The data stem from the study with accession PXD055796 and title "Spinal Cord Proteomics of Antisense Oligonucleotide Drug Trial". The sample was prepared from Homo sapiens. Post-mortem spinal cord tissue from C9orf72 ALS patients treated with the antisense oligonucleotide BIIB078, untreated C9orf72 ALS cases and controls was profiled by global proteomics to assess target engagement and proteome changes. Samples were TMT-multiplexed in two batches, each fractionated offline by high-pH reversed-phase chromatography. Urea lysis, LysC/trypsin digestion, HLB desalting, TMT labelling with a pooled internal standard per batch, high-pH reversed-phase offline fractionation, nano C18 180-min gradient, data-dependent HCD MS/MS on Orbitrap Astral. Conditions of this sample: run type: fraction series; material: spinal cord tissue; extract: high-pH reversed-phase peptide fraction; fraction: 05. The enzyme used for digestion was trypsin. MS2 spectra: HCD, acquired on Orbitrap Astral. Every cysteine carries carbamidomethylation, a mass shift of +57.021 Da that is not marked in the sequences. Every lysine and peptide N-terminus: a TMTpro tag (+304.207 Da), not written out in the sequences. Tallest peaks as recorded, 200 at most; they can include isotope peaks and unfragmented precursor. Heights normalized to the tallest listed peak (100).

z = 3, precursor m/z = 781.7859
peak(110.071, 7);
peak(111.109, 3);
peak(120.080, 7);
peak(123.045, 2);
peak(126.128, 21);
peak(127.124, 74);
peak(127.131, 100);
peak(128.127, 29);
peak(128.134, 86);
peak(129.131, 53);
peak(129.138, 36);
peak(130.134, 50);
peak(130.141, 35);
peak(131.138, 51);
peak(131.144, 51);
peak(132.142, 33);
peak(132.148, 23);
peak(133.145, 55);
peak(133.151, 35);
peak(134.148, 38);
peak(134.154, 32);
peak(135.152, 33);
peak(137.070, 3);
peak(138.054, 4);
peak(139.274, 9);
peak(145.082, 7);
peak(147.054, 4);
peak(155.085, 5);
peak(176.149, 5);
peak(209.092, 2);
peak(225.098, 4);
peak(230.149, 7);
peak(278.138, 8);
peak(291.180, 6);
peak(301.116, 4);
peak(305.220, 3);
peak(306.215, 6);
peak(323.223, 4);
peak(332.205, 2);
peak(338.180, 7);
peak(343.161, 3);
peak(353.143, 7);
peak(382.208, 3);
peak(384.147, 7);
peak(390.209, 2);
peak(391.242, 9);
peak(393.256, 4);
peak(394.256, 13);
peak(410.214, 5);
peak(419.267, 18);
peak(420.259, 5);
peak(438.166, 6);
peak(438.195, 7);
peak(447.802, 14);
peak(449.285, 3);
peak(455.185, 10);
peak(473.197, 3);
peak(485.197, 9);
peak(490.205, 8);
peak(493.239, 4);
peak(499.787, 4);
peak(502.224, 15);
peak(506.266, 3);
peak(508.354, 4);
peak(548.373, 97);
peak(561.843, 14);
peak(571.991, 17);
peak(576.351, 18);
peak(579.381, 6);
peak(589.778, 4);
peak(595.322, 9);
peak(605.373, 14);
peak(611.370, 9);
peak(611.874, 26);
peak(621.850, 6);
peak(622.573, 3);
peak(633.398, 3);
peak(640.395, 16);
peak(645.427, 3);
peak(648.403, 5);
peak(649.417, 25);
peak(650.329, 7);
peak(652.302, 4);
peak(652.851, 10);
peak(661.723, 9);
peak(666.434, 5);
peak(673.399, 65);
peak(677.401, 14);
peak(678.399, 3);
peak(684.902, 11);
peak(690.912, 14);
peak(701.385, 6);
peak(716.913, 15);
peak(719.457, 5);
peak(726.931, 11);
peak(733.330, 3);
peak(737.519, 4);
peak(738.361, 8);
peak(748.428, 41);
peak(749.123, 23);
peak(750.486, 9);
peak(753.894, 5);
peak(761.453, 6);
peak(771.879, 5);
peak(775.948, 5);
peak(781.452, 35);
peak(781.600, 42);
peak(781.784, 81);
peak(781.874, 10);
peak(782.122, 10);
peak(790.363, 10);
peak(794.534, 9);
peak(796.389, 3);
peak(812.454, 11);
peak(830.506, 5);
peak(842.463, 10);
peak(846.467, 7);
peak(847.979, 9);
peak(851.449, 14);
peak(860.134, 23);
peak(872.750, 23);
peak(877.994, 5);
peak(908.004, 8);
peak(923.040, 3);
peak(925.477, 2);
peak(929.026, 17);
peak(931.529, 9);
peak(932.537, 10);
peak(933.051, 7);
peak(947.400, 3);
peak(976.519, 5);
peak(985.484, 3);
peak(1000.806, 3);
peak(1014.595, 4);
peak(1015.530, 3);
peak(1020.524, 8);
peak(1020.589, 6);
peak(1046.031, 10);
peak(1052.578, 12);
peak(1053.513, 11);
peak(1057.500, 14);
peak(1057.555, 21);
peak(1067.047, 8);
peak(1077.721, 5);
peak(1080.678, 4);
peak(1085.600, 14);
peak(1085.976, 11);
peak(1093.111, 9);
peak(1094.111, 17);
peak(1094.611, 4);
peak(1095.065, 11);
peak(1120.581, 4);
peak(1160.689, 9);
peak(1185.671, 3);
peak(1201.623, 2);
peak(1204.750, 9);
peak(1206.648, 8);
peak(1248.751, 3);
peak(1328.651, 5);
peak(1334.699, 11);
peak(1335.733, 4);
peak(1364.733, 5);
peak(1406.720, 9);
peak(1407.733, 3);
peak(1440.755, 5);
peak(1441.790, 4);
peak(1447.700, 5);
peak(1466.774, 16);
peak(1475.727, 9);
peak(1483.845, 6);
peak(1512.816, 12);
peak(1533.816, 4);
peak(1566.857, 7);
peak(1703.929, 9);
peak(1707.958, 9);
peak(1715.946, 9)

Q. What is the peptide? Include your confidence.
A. {"KGQGTAATGN(deam)QATPK": 0.98}

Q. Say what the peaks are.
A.
| m/z | ion |
|---|---|
| 548.373 | y2 +PK |
| 649.417 | y3 +T |
| 1364.733 | y11 |
| 737.519 | b1 +K |
| 794.534 | b2 +G |
| 1080.678 | b5 +QGT |
| 576.351 | b6^2 +A |
| 611.874 | b7^2 +A |
| 690.912 | b9^2 +TG |
| 748.428 | b10^2 +N(deam) |
| 812.454 | b11^2 +Q |
| 847.979 | b12^2 +A |
| 830.506 | y5-H2O |
| 1204.750 | b7-H2O |
| 781.784 | prec^3 |
| 301.116 | internal GN(deam)Q |
| 126.128 | reporter ion |
| 127.124 | reporter ion |
| 127.131 | reporter ion |
| 128.127 | reporter ion |
| 128.134 | reporter ion |
| 129.131 | reporter ion |
| 129.138 | reporter ion |
| 130.134 | reporter ion |
| 130.141 | reporter ion |
| 131.138 | reporter ion |
| 131.144 | reporter ion |
| 132.142 | reporter ion |
| 132.148 | reporter ion |
| 133.145 | reporter ion |
| 133.151 | reporter ion |
| 134.148 | reporter ion |
| 134.154 | reporter ion |
| 135.152 | reporter ion |
| 782.122 | prec^3 13C |

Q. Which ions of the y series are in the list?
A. y2, y3 and y11.

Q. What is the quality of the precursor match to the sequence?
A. We calculate m/z 781.7865, so the error is -0.7 ppm.

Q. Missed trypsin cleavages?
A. Yes, 1: after K1.

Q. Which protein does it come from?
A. FK506-binding protein 15 (FKBP15, Q5T1M5), residues 49 to 63.